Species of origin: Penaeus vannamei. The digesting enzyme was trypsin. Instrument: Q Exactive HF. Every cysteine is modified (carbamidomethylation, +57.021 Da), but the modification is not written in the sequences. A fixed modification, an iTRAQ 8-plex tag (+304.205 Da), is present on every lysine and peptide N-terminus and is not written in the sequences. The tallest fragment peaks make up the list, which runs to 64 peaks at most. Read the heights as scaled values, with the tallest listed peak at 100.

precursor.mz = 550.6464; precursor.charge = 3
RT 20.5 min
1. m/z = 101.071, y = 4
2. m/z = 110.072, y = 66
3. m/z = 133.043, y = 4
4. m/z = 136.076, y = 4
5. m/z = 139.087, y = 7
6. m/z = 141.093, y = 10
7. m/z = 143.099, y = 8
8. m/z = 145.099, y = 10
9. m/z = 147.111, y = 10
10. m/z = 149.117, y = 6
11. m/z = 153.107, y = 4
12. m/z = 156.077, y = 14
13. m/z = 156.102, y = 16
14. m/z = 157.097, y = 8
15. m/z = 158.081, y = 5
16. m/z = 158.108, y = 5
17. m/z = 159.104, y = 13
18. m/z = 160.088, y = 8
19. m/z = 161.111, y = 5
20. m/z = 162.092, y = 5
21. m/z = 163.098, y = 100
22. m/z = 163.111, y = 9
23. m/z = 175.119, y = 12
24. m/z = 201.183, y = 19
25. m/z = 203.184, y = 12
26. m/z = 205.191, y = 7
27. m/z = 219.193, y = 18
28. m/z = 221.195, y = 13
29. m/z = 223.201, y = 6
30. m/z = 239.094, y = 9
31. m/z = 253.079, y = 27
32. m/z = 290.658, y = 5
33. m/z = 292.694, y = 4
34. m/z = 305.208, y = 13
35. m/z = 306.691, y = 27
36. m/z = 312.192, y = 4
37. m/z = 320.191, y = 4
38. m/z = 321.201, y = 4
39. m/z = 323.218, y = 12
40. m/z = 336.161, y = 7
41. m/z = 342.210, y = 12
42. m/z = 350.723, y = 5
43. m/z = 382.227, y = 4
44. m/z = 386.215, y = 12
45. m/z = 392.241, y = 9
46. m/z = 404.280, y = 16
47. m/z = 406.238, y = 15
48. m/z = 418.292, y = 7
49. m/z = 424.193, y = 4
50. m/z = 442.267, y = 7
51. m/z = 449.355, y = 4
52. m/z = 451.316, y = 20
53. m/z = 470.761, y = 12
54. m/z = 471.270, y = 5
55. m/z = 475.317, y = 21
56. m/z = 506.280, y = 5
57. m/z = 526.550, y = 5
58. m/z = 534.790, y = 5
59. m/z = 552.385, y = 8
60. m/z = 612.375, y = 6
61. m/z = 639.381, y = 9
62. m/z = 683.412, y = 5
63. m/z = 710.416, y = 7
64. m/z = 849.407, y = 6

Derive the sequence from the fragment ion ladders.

The 3+ precursor ion, m/z 550.6464, has neutral mass 1648.917 Da.

y-ion ladder, read starting at the C-terminus, from H2O plus a proton (19.018):
y1 451.316: +432.298 = K(+304.21)
y3 639.381: +188.065 = a mass that would fit G + M, or S + T
y4 710.416: +71.035 = A
MH+ minus the last y ion: 939.51 = a gap (residues unknown)

Reading the b ions from the N-terminus, with a proton (1.007) as the start:
b1 404.280: +403.273 = V with the terminal +304.21
b2 475.317: +71.037 = A
b3 612.375: +137.058 = H
b4 683.412: +71.037 = A

Between the cleavages of b 683.412 and y 710.416, by the precursor mass: 257.10 = a mass that would fit A + W, or E + Q

These singly charged ions give only part of the sequence: VAHA(257.10 Da)A(188.065 Da)K.

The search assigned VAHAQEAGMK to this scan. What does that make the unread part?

257.10: QE, 257.101 by calculation
188.065: GM, 188.062 by calculation
Calculated mass 1648.918 Da; observed 1648.917 Da.

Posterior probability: 99%
Identified fragments: 101.071 (Q immonium); 110.072 (H immonium); 306.691 (b3++); 320.191 (y3++); 342.210 (b4++); 404.280 (b1); 406.238 (b5++); 451.316 (y1); 470.761 (b6++); 475.317 (b2); 506.280 (b7++); 534.790 (b8++); 612.375 (b3); 639.381 (y3); 683.412 (b4); 710.416 (y4)